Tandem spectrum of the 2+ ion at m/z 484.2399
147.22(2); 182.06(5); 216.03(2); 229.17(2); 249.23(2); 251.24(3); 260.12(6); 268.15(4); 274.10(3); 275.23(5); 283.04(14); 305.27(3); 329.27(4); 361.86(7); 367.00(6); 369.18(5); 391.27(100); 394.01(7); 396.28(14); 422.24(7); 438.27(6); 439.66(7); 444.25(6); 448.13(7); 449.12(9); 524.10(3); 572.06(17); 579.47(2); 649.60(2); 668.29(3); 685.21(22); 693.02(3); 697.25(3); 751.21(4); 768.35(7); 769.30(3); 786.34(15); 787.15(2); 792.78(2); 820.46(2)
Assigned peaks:
y1: 182.06
y2: 283.04
y3: 396.28
y4: 524.10
b2: 216.03
b4: 444.25
b5: 572.06
b6: 685.21
b7: 786.34
b6-NH3: 668.29
b7-H2O: 768.35
b7 isotope: 787.15
Assignment: NTDLQITY
Reliability: almost certain, 99%
Competing matches: none in contention
Mods: none
Formula: C42H66N10O16
Theoretical neutral mass: 966.4658 Da
Intensity explained: 34%
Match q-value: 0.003
Species: Bacillus subtilis
Neutral mass: 966.465 Da
Stretches of unproven order: N1-T2, D3-L4

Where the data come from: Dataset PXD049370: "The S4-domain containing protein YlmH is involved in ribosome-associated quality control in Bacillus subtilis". The sample was prepared from Bacillus subtilis subsp. subtilis str. 168. Sample details: strain: 168; material: cells; medium: LB; extract: anti-FLAG affinity pull-down, in-gel tryptic digest. Protein cleavage by trypsin. Instrument for these spectra: Q Exactive Plus. Expect fragment mass errors of up to 0.5 m/z.